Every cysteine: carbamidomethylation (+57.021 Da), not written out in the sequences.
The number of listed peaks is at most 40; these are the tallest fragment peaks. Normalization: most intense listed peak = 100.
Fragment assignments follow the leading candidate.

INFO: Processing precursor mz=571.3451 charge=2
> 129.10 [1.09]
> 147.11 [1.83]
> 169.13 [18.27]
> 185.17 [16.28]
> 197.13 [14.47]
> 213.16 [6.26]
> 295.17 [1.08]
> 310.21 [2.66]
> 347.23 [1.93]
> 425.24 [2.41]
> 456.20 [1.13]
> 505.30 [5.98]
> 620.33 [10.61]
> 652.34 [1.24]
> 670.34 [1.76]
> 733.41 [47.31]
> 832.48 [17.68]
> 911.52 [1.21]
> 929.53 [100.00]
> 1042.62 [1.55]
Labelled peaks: 147.11 -> y1 | 347.23 -> y3 | 505.30 -> y5 | 620.33 -> y6 | 733.41 -> y7 | 832.48 -> y8 | 929.53 -> y9 | 1042.62 -> y10 | 213.16 -> b2 | 310.21 -> b3 | 129.10 -> y1-18 | 911.52 -> y9-18 | 185.17 -> a2 | 169.13 -> internal-PV-28 | 197.13 -> internal-PV | 425.24 -> internal-PVIN(+0.98)
Top candidate: VLPVIN(+0.98)SASLK (confidence 0.99)
Mods: deamidation on N6 | Molecular formula: C52H92N12O16 | Calculated mass: 1140.6754 Da | Precursor error: +0.2 ppm | Backbone bonds with an ion: 8 of 10 | Protein's organism: Trichoplusia ni | Order not fixed by the main ion series: S7-A8, S9-L10

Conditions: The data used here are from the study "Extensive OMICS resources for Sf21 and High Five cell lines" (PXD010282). The study covers Spodoptera frugiperda and Trichoplusia ni. The sample: strain: High Five; material: cells; extract: tryptic peptides, high pH reversed-phase prefractionated; method: MaxQuant Andromeda peak list, HCD FTMS. Proteins were digested with trypsin. The peak lists were processed by MaxQuant, which moves fragments of known charge to their 1+ m/z.